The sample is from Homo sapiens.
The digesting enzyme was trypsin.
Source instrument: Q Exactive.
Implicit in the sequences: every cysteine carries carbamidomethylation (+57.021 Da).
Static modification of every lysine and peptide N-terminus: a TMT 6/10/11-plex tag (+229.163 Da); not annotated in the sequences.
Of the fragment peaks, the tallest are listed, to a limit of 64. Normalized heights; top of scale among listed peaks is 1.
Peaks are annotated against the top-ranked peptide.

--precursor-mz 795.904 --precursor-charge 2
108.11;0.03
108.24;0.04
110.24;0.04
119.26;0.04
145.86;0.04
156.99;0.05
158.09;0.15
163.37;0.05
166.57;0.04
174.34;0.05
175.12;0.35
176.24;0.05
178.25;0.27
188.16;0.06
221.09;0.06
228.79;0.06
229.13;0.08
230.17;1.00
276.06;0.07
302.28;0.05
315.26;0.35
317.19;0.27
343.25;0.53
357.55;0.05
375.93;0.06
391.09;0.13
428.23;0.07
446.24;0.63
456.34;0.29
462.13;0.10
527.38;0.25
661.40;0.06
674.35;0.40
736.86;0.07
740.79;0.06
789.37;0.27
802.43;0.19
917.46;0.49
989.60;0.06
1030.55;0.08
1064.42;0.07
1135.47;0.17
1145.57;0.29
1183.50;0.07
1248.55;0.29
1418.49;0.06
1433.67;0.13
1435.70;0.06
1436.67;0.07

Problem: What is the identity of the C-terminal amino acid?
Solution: Arginine, symbol R.

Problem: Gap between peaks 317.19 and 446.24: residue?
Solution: Gap of 129.05 observed, consistent with residue mass 129.04 for glutamate (E).

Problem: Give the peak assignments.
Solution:
175.12  y1
317.19  y3
446.24  y4
674.35  y6
789.37  y7
1064.42  y9
1135.47  y10
1248.55  y11
343.25  b1
456.34  b2
527.38  b3
802.43  b5
917.46  b6
1030.55  b7
1145.57  b8
158.09  y1-NH3
229.13  y2-NH3
428.23  y4-H2O
315.26  a1
276.06  int. CD
391.09  int. CDD
462.13  int. ACDD
230.17  tag ion

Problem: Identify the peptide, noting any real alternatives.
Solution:
#1 ILACDDLDEAAR (confidence 99%)

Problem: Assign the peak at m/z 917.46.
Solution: m/z 917.46 is b6: the first 6 residues (ILACDD), charge 1+.